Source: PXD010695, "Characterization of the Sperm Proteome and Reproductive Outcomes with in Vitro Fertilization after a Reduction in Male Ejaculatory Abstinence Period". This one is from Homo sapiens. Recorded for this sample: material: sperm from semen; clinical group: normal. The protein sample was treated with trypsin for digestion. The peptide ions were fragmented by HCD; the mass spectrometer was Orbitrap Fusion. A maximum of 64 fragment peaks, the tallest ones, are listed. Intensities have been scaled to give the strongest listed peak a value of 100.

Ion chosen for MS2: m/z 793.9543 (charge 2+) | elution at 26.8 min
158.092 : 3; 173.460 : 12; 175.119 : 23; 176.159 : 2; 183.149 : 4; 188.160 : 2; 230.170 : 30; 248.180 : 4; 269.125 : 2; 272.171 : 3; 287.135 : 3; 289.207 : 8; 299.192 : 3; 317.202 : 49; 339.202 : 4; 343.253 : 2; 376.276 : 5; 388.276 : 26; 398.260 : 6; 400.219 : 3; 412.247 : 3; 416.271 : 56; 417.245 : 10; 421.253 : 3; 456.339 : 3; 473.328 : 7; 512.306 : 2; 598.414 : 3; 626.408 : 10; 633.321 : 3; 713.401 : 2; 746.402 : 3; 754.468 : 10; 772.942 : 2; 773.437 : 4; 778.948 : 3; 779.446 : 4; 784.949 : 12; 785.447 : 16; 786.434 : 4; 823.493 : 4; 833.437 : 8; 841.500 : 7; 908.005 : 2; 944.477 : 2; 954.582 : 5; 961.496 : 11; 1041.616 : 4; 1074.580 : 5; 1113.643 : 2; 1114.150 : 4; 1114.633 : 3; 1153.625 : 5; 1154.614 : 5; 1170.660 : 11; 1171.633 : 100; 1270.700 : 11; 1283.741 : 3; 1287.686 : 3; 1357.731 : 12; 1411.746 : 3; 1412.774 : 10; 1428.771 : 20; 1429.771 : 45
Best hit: [TMT6plex]-SVPIQSLSELER
Certainty: 0.99
Other contenders: n/a
PTMs: a TMT 6/10/11-plex tag on the N-terminus
Elemental formula: C66[13C]4H120N17[15N]O23
Precursor mass error: +3.9 ppm
Protein's organism: Homo sapiens
Residues the ladder does not order: none
Marked peaks: y1 = 175.119; y3 = 417.245; y5 = 633.321; y6 = 746.402; y7 = 833.437; y8 = 961.496; y9 = 1074.580; y10 = 1171.633; y11 = 1270.700; b1 = 317.202; b2 = 416.271; b4 = 626.408; b5 = 754.468; b6 = 841.500; b7 = 954.582; b8 = 1041.616; b9 = 1170.660; b10 = 1283.741; b11 = 1412.774; y1-NH3 = 158.092; y2-NH3 = 287.135; y3-NH3 = 400.219; y8-NH3 = 944.477; y10-NH3 = 1154.614; b2-H2O = 398.260; b6-H2O = 823.493; b9-NH3 = 1153.625; a1 = 289.207; a2 = 388.276; a4 = 598.414; precursor-H2O++ = 784.949; internal PIQ = 339.202; cleaved tag = 230.170; precursor-H2O++ iso1 = 785.447